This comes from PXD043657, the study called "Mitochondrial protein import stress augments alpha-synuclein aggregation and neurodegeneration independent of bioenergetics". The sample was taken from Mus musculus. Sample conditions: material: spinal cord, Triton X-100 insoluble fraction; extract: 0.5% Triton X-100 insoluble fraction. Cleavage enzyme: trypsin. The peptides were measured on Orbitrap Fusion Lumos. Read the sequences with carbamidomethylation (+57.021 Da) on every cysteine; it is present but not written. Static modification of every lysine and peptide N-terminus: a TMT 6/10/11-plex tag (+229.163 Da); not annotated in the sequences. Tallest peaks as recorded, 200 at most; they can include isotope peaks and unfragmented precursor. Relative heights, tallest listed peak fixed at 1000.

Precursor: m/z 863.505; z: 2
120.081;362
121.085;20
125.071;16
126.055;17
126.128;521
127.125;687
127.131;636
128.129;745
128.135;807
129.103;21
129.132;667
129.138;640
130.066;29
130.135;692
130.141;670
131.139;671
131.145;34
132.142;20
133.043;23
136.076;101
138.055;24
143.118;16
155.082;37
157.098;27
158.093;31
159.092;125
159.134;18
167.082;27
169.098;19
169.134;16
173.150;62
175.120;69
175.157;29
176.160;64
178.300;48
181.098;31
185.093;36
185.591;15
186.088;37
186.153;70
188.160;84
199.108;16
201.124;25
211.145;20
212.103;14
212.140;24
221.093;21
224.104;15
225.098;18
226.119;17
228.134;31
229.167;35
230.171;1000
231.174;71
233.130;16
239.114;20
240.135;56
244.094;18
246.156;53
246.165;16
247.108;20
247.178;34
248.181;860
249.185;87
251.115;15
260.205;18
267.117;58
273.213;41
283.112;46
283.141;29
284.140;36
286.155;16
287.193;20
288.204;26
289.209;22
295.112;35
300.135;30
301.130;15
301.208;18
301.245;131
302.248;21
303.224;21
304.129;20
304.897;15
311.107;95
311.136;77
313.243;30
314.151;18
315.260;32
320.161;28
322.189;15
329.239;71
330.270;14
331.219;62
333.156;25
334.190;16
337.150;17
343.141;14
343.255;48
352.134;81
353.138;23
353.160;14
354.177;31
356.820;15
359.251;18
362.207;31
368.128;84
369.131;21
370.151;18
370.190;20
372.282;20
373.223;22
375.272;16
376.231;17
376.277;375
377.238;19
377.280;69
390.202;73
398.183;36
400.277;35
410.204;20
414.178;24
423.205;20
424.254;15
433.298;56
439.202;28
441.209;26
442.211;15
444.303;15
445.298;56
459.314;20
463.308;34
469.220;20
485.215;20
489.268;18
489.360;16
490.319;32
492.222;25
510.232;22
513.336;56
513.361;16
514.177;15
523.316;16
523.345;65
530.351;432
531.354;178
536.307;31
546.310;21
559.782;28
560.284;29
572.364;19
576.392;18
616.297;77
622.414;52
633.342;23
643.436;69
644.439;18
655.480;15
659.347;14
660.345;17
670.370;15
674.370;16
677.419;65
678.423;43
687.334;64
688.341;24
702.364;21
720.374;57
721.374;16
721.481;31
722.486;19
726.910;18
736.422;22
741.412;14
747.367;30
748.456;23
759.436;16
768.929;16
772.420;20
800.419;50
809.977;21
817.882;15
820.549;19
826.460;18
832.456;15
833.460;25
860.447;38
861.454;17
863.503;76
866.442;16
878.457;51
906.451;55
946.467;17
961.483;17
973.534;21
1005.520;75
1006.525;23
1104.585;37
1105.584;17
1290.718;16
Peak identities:
mz,ion
230.171,intact tag
128.135,tag reporter
128.129,tag reporter
130.135,tag reporter
127.125,tag reporter
131.139,tag reporter
130.141,tag reporter
129.132,tag reporter
129.138,tag reporter
127.131,tag reporter
126.128,tag reporter
376.277,y1
120.081,imm F
159.092,imm W
863.503,p++
1005.520,b7
231.174,intact tag M+1
377.280,y1 M+1
523.345,y2
331.219,b1
720.374,b5
906.451,b6
622.414,y3
878.457,a6
1104.585,b8
131.145,tag reporter
721.481,y4
1006.525,b7 M+1
633.342,b4
303.224,a1
702.364,b5-H2O
546.310,b3
132.142,tag reporter M+1
121.085,imm F M+1
722.486,y4 M+1
820.549,y5
359.251,y1-NH3
1105.584,b8 M+1
721.374,b5 M+1
Best match: TTNSSWVVVFK (prob. 0.99)
Intensity explained: 60%
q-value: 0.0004
Protein match: Phosphatidylinositol-binding clathrin assembly protein (Picalm, Q7M6Y3)
Position in protein: 67-77
Species: Mus musculus
Order not fixed by the main ion series: T2-N3